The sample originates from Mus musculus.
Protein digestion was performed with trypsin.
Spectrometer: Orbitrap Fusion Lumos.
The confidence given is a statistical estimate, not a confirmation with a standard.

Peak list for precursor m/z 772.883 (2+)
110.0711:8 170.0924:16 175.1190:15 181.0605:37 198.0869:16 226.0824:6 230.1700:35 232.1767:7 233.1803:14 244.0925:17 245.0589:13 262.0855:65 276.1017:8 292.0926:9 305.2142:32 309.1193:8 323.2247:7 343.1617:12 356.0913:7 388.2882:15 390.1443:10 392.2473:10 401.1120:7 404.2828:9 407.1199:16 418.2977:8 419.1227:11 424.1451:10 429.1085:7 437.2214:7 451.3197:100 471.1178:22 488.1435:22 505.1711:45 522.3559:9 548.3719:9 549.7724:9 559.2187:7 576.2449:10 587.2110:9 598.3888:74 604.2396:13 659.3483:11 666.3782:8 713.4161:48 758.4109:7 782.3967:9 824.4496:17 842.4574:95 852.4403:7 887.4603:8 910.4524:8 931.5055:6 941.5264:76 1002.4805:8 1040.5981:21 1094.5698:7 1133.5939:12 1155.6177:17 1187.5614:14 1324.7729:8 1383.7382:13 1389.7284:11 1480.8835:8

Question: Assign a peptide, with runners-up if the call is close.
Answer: NM[Oxidation]QDVVEDFK[TMTpro]
Match probability: 0.99

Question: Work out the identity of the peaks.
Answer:
198.09 → b2-CH4SO
244.09 → int QD
245.06 → b2-NH3
262.09 → b2
276.10 → int M[Oxidation]Q
305.21 → tag ion
343.16 → int QDV
390.14 → b3
451.32 → y1
488.14 → b4-NH3
505.17 → b4
576.24 → a5
587.21 → b5-NH3
598.39 → y2
604.24 → b5
713.42 → y3
824.45 → y4-H2O
842.46 → y4
941.53 → y5
1040.60 → y6
1155.62 → y7

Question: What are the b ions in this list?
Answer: b2, b3, b4 and b5.